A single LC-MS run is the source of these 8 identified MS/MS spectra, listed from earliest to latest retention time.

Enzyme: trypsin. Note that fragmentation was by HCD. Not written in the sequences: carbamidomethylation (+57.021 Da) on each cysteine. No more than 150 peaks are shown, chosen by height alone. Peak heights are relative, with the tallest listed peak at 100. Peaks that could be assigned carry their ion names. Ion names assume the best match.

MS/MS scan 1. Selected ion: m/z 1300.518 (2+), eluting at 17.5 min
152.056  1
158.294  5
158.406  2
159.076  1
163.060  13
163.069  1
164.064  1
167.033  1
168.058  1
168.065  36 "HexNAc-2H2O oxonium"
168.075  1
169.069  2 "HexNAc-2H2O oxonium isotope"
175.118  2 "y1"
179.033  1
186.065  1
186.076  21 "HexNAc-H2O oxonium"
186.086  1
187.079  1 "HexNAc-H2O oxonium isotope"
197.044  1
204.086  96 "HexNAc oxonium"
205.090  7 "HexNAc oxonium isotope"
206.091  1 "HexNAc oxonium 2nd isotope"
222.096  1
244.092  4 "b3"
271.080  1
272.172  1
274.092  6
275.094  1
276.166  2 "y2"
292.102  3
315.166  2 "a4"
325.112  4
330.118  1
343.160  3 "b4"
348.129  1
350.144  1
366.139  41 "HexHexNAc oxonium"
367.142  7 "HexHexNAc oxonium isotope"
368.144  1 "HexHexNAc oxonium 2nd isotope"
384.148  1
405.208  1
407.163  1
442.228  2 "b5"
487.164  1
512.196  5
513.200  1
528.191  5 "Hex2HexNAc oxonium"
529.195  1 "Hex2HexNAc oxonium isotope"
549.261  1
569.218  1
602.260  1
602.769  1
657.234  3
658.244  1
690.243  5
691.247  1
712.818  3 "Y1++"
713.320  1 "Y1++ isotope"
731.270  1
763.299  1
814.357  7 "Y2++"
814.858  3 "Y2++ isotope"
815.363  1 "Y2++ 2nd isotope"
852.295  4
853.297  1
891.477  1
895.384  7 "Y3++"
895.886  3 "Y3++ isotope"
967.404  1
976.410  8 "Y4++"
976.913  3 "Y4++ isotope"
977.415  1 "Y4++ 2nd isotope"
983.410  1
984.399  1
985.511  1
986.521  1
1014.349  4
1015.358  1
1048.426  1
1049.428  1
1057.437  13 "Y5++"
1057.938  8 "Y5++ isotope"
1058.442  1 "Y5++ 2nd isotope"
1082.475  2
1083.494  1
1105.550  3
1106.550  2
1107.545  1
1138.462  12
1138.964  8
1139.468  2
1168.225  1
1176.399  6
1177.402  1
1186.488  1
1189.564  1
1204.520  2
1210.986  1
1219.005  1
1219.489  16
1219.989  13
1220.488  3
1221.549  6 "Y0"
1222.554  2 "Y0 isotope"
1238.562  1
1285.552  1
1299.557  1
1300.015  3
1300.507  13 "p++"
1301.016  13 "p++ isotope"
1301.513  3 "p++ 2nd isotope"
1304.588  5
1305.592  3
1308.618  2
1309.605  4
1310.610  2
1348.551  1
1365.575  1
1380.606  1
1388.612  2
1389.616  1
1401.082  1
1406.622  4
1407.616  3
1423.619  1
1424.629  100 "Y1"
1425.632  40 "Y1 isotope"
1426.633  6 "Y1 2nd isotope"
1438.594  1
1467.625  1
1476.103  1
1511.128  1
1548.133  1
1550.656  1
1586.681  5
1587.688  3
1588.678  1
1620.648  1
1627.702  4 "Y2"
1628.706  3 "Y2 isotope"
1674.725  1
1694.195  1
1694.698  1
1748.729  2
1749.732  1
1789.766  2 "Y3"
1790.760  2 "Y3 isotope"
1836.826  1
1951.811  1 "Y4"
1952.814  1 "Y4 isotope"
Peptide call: DAGVVCTNETR carrying about 1378 Da of N-glycan of unsettled composition - strong, 90%

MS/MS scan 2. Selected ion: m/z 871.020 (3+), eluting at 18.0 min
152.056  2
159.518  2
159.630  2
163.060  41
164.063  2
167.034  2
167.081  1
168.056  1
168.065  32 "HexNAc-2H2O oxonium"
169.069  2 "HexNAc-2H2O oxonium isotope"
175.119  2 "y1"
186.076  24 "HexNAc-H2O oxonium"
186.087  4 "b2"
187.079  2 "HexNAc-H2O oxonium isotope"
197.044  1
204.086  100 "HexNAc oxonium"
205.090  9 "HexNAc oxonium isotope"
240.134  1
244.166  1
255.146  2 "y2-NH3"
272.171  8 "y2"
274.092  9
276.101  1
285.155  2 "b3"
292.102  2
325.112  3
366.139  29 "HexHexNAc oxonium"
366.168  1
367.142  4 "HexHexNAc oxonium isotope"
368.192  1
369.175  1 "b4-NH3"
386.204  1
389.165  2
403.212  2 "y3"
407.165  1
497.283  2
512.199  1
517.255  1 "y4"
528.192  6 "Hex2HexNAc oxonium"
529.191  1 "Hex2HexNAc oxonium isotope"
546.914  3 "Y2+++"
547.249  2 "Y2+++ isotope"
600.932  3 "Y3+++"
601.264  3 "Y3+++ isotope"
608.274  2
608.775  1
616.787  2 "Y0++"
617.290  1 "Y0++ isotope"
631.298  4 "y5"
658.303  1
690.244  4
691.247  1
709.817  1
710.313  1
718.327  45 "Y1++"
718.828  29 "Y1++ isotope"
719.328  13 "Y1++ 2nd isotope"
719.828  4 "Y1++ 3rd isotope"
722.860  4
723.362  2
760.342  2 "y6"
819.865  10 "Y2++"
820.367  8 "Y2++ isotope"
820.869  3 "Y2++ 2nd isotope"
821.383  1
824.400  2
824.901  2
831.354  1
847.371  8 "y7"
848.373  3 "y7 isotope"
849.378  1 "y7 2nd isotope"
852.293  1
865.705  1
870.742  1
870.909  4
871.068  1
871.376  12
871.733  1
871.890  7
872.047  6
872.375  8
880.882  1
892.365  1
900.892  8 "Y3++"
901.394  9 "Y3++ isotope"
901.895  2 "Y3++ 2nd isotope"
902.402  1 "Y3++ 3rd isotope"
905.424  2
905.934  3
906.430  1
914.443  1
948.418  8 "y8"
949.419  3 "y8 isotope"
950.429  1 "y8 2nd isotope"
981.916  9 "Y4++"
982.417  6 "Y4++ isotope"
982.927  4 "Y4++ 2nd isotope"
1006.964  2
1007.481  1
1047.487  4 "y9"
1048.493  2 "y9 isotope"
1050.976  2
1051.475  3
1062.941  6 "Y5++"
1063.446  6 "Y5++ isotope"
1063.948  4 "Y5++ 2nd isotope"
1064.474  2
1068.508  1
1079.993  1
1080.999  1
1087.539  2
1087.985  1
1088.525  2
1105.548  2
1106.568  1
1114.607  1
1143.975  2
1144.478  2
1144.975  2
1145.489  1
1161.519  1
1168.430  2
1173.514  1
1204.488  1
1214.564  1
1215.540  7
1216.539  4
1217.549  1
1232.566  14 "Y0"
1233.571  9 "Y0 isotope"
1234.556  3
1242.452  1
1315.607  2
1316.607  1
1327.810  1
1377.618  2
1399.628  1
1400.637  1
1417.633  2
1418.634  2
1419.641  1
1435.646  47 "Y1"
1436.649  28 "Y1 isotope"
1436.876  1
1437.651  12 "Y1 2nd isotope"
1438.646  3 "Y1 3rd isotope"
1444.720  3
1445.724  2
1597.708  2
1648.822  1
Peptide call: ANVTSENNMPR, glycosylated (about 1378 Da of glycan, composition uncertain) - strong, 90%

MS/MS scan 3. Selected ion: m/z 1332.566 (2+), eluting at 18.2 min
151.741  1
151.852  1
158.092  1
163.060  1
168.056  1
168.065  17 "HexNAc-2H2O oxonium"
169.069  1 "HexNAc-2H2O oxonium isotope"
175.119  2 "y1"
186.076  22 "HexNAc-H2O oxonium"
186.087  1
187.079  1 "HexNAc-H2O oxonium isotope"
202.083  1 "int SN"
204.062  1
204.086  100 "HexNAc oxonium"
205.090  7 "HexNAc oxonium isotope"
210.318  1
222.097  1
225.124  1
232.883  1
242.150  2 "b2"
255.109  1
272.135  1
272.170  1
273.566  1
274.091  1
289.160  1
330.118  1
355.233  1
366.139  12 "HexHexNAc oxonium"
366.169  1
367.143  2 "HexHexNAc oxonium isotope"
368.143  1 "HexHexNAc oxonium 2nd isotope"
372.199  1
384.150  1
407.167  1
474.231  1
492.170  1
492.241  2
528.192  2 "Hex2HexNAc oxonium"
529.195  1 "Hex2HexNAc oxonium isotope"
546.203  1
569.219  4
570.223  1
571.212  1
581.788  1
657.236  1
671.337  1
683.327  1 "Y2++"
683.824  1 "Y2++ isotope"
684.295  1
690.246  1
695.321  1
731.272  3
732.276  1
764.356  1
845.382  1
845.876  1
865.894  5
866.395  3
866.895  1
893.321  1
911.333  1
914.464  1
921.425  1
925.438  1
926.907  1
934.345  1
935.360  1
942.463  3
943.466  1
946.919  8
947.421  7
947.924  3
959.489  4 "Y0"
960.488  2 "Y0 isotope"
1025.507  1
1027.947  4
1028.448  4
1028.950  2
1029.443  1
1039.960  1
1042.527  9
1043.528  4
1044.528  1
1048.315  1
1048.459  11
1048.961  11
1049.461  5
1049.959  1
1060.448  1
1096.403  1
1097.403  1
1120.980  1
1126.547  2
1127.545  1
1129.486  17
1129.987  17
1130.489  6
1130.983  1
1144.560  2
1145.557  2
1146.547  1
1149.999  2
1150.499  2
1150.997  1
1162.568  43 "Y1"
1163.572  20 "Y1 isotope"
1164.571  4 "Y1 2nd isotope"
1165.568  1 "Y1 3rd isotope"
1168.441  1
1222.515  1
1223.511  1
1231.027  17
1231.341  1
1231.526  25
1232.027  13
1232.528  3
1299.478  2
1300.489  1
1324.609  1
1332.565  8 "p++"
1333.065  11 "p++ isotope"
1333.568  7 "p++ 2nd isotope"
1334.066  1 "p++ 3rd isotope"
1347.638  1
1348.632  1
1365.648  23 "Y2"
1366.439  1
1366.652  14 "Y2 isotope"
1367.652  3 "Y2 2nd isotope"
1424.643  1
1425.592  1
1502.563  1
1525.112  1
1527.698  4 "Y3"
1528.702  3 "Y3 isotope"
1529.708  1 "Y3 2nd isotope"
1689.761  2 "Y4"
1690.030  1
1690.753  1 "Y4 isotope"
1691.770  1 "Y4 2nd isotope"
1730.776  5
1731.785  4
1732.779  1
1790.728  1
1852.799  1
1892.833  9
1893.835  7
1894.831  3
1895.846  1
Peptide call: LQLSNDN[Glycan:HexNAc6Hex3]R - strong, 90%

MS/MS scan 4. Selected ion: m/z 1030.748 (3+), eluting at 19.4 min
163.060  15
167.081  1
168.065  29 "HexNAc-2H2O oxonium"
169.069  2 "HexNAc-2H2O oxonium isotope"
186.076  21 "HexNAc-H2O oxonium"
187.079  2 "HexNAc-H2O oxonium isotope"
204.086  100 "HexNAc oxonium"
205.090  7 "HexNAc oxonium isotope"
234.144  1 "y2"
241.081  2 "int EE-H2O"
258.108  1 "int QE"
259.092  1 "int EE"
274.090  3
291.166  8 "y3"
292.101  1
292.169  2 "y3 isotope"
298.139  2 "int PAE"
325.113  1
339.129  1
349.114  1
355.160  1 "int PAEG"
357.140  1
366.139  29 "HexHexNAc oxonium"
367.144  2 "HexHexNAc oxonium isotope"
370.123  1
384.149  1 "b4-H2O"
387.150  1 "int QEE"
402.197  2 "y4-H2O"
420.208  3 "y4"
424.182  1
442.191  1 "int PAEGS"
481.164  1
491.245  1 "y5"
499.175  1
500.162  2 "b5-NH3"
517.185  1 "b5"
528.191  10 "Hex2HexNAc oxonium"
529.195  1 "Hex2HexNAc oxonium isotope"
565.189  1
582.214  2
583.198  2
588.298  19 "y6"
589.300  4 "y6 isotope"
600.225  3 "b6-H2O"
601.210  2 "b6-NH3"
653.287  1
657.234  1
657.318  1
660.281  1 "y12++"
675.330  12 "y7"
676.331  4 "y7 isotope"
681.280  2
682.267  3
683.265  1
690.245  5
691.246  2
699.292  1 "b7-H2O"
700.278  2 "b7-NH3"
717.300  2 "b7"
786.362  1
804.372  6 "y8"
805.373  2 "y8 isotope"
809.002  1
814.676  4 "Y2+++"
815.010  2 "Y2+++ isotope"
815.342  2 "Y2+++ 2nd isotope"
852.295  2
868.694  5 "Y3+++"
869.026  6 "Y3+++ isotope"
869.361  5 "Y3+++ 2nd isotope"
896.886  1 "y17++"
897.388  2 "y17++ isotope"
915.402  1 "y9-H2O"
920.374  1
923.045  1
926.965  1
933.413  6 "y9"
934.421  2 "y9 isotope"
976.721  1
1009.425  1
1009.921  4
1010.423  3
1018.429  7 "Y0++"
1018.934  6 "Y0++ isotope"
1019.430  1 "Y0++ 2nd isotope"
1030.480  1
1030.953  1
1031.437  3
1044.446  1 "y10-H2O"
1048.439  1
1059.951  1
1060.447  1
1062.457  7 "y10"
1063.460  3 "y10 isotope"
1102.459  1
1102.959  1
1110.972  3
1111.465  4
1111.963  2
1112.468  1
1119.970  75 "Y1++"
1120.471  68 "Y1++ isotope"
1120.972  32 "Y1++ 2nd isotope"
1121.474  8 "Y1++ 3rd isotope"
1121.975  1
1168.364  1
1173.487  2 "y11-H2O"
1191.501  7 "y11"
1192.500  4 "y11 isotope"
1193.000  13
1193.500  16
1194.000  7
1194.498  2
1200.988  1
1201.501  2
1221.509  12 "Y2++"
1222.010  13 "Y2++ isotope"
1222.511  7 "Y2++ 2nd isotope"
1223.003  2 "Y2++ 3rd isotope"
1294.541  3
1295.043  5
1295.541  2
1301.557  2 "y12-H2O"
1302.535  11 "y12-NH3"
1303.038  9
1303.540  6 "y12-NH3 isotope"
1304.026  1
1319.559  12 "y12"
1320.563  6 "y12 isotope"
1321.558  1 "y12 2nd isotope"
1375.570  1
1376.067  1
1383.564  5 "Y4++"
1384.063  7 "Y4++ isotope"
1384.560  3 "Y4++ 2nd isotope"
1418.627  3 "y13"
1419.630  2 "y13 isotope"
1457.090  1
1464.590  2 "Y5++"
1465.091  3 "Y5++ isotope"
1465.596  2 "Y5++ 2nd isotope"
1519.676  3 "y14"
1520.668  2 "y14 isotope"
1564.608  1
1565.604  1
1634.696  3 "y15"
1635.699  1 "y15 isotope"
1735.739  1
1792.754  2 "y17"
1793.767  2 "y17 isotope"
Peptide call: ENGTDTVQEEEESPAEGSK with an N-glycan of about 1054 Da, composition not settled - strong, 90%

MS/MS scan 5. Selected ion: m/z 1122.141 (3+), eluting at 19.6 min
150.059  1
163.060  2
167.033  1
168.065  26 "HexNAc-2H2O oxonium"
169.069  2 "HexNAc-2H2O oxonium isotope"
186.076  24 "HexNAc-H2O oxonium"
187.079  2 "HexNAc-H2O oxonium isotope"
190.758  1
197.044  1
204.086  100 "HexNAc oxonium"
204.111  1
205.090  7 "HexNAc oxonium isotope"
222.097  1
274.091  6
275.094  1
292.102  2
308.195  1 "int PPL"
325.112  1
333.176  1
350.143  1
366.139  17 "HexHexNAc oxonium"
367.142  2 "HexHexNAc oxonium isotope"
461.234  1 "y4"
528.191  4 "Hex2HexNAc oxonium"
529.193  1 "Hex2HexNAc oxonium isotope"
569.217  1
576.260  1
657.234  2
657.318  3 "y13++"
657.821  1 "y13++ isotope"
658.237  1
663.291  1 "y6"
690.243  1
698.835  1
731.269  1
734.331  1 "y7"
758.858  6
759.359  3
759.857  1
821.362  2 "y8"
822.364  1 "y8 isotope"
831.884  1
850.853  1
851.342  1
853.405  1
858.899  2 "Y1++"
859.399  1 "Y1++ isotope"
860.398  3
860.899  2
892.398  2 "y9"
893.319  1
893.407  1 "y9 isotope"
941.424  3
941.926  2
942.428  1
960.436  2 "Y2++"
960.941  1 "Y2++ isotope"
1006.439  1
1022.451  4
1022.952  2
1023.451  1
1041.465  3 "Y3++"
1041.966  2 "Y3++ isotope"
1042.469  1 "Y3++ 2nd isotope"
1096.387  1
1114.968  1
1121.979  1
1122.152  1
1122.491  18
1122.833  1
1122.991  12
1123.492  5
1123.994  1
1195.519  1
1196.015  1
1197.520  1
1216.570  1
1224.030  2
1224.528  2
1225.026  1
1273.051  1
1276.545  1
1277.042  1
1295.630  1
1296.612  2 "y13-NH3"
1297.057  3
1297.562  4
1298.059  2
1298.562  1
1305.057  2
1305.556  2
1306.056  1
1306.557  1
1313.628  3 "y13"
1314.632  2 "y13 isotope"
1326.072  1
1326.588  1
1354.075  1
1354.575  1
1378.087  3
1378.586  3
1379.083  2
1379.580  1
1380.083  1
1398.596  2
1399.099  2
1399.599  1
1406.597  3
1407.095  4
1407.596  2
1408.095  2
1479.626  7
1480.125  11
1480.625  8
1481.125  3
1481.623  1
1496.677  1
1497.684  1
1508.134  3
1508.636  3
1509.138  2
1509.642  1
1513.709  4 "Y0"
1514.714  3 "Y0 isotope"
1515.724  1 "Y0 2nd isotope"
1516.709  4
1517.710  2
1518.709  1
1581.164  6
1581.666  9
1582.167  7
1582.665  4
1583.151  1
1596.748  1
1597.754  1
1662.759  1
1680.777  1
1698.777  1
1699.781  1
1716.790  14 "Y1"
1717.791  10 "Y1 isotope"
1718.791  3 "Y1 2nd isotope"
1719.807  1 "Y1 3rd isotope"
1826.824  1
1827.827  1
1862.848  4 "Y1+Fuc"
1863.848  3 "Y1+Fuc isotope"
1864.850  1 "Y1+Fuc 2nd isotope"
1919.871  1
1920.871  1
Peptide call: AEPPLNASASDQGEK, glycosylated (about 1851 Da of glycan, composition uncertain) - strong, 90%

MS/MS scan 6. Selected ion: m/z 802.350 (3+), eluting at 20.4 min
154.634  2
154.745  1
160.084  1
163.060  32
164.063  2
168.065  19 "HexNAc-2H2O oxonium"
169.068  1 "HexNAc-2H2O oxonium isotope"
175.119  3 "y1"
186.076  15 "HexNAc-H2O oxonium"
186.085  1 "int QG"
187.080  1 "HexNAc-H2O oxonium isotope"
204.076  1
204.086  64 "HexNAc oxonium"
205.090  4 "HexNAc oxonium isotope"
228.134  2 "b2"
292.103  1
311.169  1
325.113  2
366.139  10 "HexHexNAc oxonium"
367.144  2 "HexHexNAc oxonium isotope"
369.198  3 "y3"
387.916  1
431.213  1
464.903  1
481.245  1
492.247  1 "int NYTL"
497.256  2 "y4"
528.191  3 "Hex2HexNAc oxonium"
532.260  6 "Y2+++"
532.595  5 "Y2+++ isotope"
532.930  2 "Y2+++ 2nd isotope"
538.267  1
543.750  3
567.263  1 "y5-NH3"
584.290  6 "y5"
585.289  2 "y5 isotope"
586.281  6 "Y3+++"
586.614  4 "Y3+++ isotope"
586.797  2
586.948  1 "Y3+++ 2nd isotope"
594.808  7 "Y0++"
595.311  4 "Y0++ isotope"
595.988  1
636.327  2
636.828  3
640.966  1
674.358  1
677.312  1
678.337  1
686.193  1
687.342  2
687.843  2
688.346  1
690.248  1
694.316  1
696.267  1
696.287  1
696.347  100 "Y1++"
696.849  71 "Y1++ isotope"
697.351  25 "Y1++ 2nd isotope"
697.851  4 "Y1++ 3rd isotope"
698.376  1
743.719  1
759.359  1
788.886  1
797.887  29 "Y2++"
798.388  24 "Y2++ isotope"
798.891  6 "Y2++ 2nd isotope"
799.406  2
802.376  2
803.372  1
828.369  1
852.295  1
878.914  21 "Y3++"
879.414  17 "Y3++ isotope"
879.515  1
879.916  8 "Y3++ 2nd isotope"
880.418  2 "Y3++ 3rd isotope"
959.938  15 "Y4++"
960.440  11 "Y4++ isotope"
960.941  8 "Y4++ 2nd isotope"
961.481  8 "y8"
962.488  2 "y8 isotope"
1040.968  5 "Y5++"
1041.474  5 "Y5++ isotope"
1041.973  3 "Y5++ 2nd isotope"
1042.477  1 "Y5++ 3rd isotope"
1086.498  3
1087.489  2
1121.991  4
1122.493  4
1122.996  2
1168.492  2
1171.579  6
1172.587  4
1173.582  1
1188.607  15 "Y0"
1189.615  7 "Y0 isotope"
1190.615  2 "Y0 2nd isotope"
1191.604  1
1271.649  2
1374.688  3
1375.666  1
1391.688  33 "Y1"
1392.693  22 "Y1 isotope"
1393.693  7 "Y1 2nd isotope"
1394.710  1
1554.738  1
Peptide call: LN[Glycan:HexNAc2Hex5]YTLSQGHR - strong, 90%

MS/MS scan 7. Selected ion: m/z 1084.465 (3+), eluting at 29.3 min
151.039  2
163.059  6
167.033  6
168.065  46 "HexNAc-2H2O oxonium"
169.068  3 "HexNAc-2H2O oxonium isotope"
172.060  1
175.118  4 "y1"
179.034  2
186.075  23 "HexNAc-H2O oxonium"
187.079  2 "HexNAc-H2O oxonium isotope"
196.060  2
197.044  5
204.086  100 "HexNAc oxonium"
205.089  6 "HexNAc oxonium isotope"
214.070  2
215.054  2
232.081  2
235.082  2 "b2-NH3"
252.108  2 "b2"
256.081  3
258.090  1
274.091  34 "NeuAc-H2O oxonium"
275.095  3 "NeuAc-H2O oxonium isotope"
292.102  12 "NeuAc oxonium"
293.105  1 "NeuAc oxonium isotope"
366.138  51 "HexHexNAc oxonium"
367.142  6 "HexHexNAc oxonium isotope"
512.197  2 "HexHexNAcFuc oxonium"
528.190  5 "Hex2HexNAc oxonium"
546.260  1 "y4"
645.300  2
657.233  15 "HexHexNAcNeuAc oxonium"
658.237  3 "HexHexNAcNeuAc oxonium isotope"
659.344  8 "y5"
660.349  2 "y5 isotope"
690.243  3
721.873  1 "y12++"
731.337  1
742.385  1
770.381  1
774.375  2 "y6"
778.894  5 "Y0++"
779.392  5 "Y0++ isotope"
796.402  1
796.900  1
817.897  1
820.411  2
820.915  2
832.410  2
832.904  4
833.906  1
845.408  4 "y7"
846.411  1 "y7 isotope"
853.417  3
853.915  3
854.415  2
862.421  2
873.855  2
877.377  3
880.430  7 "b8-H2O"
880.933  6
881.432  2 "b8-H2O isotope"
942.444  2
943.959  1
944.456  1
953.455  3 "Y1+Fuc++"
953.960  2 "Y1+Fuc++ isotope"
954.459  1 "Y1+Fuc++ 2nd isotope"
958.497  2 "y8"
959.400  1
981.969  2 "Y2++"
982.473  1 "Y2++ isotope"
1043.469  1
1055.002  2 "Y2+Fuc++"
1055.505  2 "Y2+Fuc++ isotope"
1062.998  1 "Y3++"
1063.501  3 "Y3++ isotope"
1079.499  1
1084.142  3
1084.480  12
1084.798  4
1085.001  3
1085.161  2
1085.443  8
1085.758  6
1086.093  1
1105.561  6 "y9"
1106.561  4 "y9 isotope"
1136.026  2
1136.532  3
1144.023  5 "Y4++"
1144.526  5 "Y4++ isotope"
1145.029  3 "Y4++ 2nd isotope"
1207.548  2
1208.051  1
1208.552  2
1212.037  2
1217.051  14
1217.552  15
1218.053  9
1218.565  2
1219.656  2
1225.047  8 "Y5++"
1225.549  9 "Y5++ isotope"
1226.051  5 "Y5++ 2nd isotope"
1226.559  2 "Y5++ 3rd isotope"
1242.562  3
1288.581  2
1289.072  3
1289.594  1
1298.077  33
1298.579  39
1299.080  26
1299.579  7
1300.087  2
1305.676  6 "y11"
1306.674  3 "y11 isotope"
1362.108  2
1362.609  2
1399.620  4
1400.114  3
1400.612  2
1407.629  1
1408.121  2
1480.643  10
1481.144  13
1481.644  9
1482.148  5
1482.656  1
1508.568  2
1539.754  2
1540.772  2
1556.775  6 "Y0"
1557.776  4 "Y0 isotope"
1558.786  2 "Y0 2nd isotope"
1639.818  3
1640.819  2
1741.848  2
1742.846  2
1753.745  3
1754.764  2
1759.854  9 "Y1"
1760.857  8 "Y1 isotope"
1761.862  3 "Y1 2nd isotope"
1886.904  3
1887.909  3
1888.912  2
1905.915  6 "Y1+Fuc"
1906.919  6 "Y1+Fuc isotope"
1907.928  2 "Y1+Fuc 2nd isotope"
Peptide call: N[Glycan:HexNAc3Hex4Fuc1NeuAc1]HSIFLADINQER - strong, 90%

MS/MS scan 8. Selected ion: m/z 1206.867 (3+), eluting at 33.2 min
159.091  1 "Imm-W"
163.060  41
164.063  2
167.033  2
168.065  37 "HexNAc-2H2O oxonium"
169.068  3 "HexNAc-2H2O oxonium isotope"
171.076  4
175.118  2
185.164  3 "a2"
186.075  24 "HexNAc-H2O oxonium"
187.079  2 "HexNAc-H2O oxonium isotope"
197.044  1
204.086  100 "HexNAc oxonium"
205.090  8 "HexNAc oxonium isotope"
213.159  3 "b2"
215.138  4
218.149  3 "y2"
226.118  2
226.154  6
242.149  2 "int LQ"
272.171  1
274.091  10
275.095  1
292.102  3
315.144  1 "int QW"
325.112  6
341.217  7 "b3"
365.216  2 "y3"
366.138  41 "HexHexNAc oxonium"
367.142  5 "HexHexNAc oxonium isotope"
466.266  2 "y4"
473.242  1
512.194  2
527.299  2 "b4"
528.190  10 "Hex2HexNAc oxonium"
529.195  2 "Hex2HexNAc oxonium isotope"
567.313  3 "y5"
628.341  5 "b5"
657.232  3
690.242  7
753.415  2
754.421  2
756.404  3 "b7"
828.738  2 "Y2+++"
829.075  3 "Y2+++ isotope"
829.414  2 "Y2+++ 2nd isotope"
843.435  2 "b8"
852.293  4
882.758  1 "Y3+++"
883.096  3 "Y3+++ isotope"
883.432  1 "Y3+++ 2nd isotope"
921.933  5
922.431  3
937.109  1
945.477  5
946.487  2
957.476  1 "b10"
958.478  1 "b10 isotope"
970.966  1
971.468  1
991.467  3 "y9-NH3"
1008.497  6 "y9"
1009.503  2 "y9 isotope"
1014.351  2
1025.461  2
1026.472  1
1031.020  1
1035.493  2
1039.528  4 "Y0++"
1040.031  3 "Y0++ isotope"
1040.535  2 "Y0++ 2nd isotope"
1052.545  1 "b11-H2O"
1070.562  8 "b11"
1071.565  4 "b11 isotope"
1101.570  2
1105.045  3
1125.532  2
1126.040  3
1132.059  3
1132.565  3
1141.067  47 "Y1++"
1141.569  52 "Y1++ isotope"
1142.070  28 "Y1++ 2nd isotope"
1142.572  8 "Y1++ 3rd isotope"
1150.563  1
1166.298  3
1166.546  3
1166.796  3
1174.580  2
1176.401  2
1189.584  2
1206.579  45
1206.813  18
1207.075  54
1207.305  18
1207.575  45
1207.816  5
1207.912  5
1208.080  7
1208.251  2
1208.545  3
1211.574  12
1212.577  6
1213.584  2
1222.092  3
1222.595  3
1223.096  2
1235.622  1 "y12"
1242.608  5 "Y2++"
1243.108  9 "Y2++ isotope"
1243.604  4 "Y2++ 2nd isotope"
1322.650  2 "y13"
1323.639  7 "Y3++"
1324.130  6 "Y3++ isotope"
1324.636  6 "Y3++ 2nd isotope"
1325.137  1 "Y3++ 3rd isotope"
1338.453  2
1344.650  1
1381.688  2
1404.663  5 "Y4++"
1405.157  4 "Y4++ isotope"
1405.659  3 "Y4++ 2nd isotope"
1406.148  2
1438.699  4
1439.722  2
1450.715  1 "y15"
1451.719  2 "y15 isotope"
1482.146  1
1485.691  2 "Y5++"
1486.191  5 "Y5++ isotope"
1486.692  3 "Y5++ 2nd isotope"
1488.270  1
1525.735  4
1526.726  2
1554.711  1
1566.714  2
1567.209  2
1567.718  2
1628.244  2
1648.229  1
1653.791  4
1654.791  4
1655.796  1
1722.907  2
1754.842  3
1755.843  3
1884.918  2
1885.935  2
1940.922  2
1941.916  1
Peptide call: VLQWTGASGGLPTNETTFAK with an N-glycan of about 1541 Da, composition not settled - strong, 90%